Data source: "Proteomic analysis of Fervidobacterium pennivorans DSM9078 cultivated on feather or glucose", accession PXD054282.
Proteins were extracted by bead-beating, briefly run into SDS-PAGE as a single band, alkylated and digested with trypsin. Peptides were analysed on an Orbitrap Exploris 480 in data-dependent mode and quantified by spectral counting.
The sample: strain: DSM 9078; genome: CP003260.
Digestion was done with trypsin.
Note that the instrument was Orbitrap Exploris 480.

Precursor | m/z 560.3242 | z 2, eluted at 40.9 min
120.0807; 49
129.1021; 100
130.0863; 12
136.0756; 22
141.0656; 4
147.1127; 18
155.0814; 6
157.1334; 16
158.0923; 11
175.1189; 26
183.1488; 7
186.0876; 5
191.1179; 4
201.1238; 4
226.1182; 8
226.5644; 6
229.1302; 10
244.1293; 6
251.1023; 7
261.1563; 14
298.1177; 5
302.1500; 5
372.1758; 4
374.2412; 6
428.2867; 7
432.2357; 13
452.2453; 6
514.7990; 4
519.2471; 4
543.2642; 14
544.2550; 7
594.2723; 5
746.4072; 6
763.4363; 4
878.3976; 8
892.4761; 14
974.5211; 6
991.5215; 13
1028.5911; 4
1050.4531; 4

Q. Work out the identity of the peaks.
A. 147.1127 is y1 +K, 261.1563 is y2 +N, 374.2412 is y3 +L, 763.4363 is y6 +ELF, 892.4761 is y7 +E, 746.4072 is b6, 129.1021 is y1-H2O, 130.0863 is y1-NH3, 244.1293 is y2-NH3, 974.5211 is y8-NH3, 372.1758 is int(EEL), 519.2471 is int(EELF), 120.0807 is F immonium

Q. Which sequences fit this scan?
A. KVEELFLNK [99%]